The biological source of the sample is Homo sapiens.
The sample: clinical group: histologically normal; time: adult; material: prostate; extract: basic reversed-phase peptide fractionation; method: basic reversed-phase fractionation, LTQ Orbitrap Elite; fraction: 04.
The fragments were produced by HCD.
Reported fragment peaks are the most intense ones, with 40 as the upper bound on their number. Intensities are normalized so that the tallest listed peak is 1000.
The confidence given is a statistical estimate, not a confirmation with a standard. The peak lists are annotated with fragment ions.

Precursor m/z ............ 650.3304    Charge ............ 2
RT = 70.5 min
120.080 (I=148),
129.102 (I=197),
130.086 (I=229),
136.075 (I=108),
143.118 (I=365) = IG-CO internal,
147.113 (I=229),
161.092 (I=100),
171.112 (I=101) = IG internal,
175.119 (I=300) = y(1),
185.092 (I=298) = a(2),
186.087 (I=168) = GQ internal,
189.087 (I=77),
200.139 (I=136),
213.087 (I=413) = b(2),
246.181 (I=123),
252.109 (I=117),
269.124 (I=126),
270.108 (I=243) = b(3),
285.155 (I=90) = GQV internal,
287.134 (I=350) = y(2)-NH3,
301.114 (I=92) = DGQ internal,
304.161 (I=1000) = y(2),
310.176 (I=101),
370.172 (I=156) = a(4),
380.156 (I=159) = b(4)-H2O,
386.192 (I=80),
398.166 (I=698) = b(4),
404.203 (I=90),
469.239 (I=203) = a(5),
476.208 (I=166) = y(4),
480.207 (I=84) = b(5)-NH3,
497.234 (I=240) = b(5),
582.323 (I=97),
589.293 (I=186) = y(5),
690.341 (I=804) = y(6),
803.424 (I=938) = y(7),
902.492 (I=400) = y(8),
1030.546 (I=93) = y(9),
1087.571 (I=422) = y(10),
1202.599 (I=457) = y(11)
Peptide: PDGQVITIGN[Deamidated]ER
Estimated confidence: 0.99
Elemental formula: C54H90N16O21; Calculated monoisotopic mass: 1298.6466 Da; Mass error: -0.3 ppm; Order taken from the database: G9-N10